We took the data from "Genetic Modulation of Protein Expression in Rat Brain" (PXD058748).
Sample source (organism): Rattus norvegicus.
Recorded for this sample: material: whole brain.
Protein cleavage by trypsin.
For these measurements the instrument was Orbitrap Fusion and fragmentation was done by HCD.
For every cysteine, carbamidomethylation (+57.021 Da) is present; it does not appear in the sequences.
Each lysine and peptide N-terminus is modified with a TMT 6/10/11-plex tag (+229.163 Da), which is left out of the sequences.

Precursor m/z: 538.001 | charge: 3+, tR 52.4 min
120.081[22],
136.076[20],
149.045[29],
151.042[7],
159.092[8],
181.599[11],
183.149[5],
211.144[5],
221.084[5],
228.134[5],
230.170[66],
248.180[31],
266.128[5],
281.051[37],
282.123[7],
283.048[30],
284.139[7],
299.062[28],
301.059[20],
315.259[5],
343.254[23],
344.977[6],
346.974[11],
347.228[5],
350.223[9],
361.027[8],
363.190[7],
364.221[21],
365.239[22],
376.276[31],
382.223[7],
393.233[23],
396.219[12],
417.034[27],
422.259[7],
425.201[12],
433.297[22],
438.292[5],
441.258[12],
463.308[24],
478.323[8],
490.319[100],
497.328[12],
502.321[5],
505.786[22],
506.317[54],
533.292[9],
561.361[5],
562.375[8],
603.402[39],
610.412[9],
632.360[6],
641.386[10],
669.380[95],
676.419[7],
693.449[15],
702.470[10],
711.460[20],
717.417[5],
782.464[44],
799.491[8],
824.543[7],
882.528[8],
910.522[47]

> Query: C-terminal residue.
It is lysine (K).

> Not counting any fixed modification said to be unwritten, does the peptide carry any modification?
No modification to report.

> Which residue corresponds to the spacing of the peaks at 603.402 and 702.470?
Observed difference: 99.068. Matching residue: valine (V). Residue mass: 99.068.

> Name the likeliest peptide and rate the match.
YLYLQVLGGK
Estimated confidence: high, 99%
Could also be: none

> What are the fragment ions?
490.319 y3, 669.380 b3, 230.170 cleaved tag, 506.317 b2, 910.522 b5, 782.464 b4, 603.402 y4, 376.276 y1, 393.233 b1, 365.239 a1, 433.297 y2, 136.076 immonium Y, 702.470 y5, 641.386 a3, 882.528 a5, 478.323 a2, 228.134 internal QV